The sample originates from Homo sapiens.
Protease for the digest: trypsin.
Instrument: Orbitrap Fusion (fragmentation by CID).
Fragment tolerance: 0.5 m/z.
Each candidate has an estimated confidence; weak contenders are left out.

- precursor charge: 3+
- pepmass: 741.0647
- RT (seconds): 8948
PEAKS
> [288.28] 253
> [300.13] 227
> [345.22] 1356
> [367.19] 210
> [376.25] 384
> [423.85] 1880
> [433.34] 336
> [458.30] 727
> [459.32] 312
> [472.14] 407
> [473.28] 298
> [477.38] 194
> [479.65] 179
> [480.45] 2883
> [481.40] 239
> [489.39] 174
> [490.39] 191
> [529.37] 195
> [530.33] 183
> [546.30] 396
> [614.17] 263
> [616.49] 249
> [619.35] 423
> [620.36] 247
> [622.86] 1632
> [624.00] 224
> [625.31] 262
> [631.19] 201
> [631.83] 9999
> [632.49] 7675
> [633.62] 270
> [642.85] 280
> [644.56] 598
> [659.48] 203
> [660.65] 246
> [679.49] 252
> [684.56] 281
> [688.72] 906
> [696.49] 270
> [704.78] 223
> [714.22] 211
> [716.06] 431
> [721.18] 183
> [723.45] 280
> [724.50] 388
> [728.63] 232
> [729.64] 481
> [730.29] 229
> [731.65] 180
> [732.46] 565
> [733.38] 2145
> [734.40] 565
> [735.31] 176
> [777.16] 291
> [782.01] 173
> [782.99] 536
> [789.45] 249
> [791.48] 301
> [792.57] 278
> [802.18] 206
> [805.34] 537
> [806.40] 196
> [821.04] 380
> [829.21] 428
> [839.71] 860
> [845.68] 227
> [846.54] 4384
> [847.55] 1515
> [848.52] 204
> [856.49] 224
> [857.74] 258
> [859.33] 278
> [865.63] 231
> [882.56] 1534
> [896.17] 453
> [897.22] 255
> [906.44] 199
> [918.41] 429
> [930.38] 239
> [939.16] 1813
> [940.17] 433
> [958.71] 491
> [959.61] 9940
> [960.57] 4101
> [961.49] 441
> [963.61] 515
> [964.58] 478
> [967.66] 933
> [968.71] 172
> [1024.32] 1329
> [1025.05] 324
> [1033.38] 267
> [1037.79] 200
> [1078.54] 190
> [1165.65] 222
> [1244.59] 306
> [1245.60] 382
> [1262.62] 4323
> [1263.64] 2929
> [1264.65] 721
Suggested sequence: [TMT6plex]-FIENLLPSDGDFWIGLR
Probability correct: 0.99
Modified residues: a TMT 6/10/11-plex tag on the N-terminus | Formula: C102[13C]4H158N23[15N]O28 | Cleavages seen: 13 of 16 | Organism: Homo sapiens | Order not shown by the fragments: F1-E3, D9-G10
Matched peaks:
  288.28 y2
  345.22 y3
  423.85 b5++
  458.30 y4
  480.45 b6++
  619.35 b3
  622.86 y11-H2O++
  631.83 y11++
  688.72 y12++
  733.38 b4
  734.40 b4 13C
  789.45 b12++
  791.48 y6
  846.54 b5
  847.55 b5 13C
  882.56 b13++
  906.44 y7
  939.16 b14++
  959.61 b6
  960.57 b6 13C
  967.66 b15++
  1024.32 b16++
  1078.54 y9
  1165.65 y10
  1262.62 y11
  1263.64 y11 13C